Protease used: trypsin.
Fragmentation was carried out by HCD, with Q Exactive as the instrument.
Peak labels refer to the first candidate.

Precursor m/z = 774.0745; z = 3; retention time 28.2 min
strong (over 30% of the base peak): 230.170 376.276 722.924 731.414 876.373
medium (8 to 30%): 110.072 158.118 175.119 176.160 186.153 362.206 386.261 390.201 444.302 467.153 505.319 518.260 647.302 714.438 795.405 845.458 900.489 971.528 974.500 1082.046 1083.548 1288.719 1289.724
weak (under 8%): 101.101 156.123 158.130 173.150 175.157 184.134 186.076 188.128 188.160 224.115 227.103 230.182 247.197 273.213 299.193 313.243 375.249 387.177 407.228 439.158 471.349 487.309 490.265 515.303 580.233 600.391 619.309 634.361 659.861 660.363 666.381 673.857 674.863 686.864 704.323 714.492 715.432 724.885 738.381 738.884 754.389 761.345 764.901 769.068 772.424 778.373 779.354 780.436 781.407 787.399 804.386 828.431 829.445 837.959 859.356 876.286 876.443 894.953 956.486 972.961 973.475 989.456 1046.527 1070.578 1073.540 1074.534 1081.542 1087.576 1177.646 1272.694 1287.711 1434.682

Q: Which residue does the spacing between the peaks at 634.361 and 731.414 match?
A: Observed 97.053, residue mass 97.053, matched to proline (P).

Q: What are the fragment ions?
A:
376.276  y1
505.319  y2
634.361  y3
731.414  y4
845.458  y5
974.500  y6
666.381  y7(2+)
722.924  y8(2+)
780.436  y9(2+)
390.201  b1
518.260  b2
647.302  b3
704.323  b4
761.345  b5
876.373  b6
989.456  b7
673.857  b8(2+)
738.381  b9(2+)
795.405  b10(2+)
487.309  y2-H2O
828.431  y5-NH3
956.486  y6-H2O
362.206  a1
490.265  a2
619.309  a3
227.103  int. PE
471.349  int. IK[+229.1629]
600.391  int. IK[+229.1629]E
714.438  int. IK[+229.1629]EN
230.170  whole tag

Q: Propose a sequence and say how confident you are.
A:
- [+229.1629]-C[+57.0215]QEGGDIK[+229.1629]ENPEEK[+229.1629] (very high)

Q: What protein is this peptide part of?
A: Junctophilin-1 (Jph1, Q9ET80), residues 428 to 441.